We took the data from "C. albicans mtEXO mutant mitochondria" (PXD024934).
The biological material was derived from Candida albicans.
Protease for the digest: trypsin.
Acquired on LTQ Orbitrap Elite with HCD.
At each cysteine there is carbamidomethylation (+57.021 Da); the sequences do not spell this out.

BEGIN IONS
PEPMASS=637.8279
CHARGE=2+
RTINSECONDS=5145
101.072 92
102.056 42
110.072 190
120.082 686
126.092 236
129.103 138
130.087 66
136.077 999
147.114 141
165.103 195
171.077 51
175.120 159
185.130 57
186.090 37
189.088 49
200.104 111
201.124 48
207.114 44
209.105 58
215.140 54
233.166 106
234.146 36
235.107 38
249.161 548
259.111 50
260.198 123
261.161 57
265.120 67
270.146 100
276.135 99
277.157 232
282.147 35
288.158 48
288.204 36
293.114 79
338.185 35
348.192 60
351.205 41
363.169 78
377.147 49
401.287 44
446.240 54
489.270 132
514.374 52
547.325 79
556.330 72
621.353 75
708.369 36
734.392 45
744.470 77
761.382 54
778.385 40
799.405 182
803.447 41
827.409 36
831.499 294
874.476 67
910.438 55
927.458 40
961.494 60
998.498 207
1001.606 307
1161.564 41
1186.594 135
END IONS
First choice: LYAQYFGGDLK
Estimated confidence: 0.99
Could also be: nothing close
Modified residues: none
Calculated mass: 1273.6343 Da
Precursor error: +5.5 ppm
Explained intensity: 53%
Protein match: Protein-serine/threonine kinase (PDK2, A0A1D8PTU9)
Protein's organism: Candida albicans
Measured neutral mass: 1273.641 Da
Marked peaks:
Imm-Y 136.077
Imm-F 120.082
a2 249.161
b2 277.157
y9 998.498
y7 799.405
y1 147.114
y1-H2O 129.103
y5 489.270
y2 260.198
int(AQ) 200.104
Imm-Q 101.072
int(YAQ) 363.169
y1-NH3 130.087
b3 348.192
y8-NH3 910.438
int(FGGD) 377.147
int(YA-CO) 207.114
y10 1161.564
y8 927.458
int(YA) 235.107